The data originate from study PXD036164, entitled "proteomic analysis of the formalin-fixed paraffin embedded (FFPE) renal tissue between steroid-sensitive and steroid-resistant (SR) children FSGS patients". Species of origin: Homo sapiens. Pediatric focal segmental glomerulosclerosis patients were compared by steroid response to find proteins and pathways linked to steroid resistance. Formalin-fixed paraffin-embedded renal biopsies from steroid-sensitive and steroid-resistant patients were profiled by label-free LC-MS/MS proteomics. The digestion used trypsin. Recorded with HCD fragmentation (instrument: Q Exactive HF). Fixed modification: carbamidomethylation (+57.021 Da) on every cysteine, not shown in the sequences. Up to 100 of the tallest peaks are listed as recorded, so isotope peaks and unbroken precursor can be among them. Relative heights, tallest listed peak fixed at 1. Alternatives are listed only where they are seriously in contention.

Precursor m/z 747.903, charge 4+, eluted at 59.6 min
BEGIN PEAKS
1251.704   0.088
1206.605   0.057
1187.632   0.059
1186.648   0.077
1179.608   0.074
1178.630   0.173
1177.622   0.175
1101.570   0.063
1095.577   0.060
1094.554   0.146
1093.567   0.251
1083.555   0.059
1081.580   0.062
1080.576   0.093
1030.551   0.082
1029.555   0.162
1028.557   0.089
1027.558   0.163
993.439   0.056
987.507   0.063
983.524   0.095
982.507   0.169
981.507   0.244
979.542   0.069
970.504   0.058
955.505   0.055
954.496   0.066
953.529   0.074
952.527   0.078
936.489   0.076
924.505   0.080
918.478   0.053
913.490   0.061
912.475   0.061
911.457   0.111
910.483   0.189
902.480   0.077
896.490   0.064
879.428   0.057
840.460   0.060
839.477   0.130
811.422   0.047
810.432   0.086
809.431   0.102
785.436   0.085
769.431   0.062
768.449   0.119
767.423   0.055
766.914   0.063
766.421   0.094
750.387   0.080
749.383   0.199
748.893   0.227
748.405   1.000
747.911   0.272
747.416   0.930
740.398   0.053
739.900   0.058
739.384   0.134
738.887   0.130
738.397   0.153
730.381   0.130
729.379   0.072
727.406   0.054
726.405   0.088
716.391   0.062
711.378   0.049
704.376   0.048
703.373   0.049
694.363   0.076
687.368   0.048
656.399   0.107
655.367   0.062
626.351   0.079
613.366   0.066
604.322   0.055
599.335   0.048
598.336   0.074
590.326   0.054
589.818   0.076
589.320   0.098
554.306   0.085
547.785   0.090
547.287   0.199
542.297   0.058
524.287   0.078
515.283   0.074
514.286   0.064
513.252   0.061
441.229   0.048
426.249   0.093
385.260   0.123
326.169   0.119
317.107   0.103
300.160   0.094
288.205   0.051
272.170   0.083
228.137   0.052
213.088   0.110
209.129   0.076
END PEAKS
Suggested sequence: ADIINVVNGPITYSPDILPM[Oxidation]VGPHQGVR
Probability correct: 90%
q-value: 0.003
Species: Homo sapiens
Observed mass: 2987.583 Da
Annotated peaks:
300.160 b3
547.287 y10++
547.785 y10++ isotope
626.351 b6
766.421 y14++
839.477 b8
896.490 b9
1093.567 y10